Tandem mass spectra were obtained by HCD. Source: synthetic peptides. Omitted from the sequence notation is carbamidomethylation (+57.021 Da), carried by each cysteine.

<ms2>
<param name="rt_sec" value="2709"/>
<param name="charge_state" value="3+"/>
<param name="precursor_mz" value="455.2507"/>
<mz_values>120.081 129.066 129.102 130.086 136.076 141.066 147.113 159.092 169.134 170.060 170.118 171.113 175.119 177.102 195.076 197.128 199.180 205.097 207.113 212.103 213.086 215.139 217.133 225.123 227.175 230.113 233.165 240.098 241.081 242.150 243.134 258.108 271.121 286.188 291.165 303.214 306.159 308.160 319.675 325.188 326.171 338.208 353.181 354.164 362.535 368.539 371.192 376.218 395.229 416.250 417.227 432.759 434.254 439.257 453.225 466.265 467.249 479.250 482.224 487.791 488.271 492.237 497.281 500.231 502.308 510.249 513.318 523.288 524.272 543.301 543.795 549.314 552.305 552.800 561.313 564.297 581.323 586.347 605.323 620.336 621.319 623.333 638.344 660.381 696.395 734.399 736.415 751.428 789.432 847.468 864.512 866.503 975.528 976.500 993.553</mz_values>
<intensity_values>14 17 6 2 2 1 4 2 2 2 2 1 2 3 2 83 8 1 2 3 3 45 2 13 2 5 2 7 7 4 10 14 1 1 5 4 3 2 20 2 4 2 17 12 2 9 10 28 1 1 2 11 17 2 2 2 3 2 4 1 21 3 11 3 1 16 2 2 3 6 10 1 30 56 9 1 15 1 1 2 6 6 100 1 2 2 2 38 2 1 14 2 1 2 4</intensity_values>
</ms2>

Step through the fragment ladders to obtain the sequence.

Charge 3+ and m/z 455.2507 put the neutral mass of the precursor at 1362.730 Da.

Series: y; read from: C-terminus; start: water plus a proton (19.018):
y1 147.113: +128.095 = K
y2 303.214: +156.101 = R
y3 434.254: +131.040 = M
y4 581.323: +147.069 = F
y5 638.344: +57.021 = G
y6 751.428: +113.084 = L/I
y7 864.512: +113.084 = L/I
y8 993.553: +129.041 = E
Gap from the last y ion to MH+: 370.18 = a gap of unknown composition

For the b series, read from the N-terminus and start from a proton (1.007):
b2 243.134: +242.127 = a gap (could be E + L/I, or K + N, in either order)
b3 371.192: +128.058 = Q
b4 500.231: +129.039 = E

Combined: <gap 242.127>QELLGFMRK. These steps give only the mass of each gap. Leu and Ile weigh the same, so both are written L.

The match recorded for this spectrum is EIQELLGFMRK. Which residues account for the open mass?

242.127 = EI (calculated 242.127)
Whole peptide: calculated 1362.733 Da, measured 1362.730.

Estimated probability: 99%
Fragment annotation: 147.113 y1, 303.214 y2, 434.254 y3, 581.323 y4, 291.165 y4++, 638.344 y5, 319.675 y5++, 751.428 y6, 376.218 y6++, 864.512 y7, 432.759 y7++, 993.553 y8, 497.281 y8++, 561.313 y9++, 243.134 b2, 371.192 b3, 500.231 b4, 129.102 y1-H2O, 130.086 y1-NH3, 286.188 y2-NH3, 417.227 y3-NH3, 564.297 y4-NH3, 621.319 y5-NH3, 734.399 y6-NH3, 488.271 y8-H2O++, 552.305 y9-H2O++, 552.800 y9-NH3++, 225.123 b2-H2O, 353.181 b3-H2O, 354.164 b3-NH3, 482.224 b4-H2O, 215.139 a2, 171.113 internal-LG, 177.102 internal-GF-CO, 199.180 internal-LL-CO, 205.097 internal-GF, 227.175 internal-LL, 230.113 internal-QE-CO, 240.098 internal-QE-H2O, 242.150 internal-IQ, 258.108 internal-QE, 492.237 internal-GFMR, 120.081 F immonium